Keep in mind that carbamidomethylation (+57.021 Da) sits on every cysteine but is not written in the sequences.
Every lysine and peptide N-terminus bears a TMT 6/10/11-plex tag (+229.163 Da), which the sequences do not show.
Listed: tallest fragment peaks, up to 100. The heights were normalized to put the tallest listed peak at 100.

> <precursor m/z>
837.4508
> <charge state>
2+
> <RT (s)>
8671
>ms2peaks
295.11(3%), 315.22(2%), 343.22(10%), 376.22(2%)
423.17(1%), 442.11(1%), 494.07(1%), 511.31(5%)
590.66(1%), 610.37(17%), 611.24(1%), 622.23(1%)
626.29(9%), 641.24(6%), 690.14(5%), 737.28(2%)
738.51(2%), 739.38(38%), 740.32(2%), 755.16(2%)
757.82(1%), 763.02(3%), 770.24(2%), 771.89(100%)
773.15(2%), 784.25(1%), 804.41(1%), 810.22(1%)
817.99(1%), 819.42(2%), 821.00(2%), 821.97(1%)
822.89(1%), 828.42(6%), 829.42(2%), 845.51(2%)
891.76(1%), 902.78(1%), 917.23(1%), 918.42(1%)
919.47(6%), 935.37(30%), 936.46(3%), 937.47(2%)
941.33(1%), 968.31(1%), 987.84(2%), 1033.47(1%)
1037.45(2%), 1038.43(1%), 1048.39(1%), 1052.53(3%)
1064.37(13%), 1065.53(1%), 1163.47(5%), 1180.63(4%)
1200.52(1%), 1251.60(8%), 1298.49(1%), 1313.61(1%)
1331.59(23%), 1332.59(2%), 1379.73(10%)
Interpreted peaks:
295.11	y2
343.22	b1
511.31	b3
610.37	b4
611.24	b4 M+1
737.28	y6
739.38	b5
740.32	b5 M+1
828.42	parent-H2O 2+
919.47	b7-H2O
935.37	y8
936.46	y8 M+1
937.47	b7
1052.53	b8
1064.37	y9
1065.53	y9 M+1
1180.63	b9
1251.60	b10
1331.59	y12
1332.59	y12 M+1
1379.73	b11
Possible sequences:
#1 LPAVEPTDQAQYL (99%)
PTMs: only the fixed ones
Precursor mass error: -0.3 ppm
Share of listed intensity explained: 52%
Protein's organism: Homo sapiens
Observed mass: 1672.887 Da
Peptide ends: one end was not made by the enzyme
Stretches of unproven order: P2-A3, P6-T7, Y12-L13

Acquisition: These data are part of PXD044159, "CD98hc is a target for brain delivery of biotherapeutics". Species: Homo sapiens. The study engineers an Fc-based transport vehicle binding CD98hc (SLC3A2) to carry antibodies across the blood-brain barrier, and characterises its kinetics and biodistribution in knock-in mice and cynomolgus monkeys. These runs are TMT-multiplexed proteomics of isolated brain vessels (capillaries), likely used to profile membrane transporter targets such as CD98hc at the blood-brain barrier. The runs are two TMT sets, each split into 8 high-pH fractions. The digestion used trypsin. The instrument in this experiment was Orbitrap Fusion; ions were fragmented by CID. Fragment masses are of low resolution, good to about 0.5 m/z.